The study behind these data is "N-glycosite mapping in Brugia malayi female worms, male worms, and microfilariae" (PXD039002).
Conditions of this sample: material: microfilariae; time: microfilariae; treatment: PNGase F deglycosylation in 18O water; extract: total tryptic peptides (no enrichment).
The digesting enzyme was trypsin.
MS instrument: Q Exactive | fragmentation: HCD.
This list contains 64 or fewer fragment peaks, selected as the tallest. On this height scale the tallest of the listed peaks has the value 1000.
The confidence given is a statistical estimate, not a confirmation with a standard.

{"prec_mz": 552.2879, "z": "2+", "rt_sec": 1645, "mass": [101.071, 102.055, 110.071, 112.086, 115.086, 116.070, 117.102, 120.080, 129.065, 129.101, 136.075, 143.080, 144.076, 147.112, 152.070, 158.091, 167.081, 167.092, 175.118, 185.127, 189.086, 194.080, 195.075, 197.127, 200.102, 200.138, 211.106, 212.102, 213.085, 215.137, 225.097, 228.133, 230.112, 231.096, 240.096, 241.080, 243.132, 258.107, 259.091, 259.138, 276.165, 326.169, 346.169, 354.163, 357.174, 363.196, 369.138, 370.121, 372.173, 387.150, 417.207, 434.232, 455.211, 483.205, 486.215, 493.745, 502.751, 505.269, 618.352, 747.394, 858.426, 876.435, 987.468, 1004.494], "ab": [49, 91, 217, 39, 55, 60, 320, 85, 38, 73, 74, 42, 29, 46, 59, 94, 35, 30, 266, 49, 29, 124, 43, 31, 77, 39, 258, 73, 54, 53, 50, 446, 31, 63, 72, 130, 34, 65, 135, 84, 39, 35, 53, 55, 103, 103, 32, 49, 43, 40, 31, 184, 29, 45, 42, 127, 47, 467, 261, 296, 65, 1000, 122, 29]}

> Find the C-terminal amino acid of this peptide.
R = arginine.

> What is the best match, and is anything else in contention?
1. VQEEIAASTR | 99%

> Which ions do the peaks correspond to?
Q immonium = 101.071; E immonium = 102.055; R-NH3 immonium = 112.086; AA-CO internal = 115.086; AA internal = 143.080; y1-NH3 = 158.091; y1 = 175.118; IA internal = 185.127; ST internal = 189.086; a2 = 200.138; b2-NH3 = 211.106; AAS-H2O internal = 212.102; EI-CO internal = 215.137; b2 = 228.133; AAS internal = 230.112; EE-CO internal = 231.096; QE-H2O internal = 240.096; EE-H2O internal = 241.080; EI internal = 243.132; QE internal = 258.107; EE internal = 259.091; y2-NH3 = 259.138; y2 = 276.165; y3-NH3 = 346.169; EEI-H2O internal = 354.163; b3 = 357.174; y3 = 363.196; QEE-H2O internal = 369.138; EEI internal = 372.173; QEE internal = 387.150; y4-NH3 = 417.207; y4 = 434.232; b4 = 486.215; y9-H2O(2+) = 493.745; y9(2+) = 502.751; y5 = 505.269; y6 = 618.352; y7 = 747.394; y8-H2O = 858.426; y8 = 876.435; y9-NH3 = 987.468; y9 = 1004.494

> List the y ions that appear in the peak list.
y1, y2, y3, y4, y5, y6, y7, y8 and y9.

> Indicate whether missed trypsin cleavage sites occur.
Zero missed sites.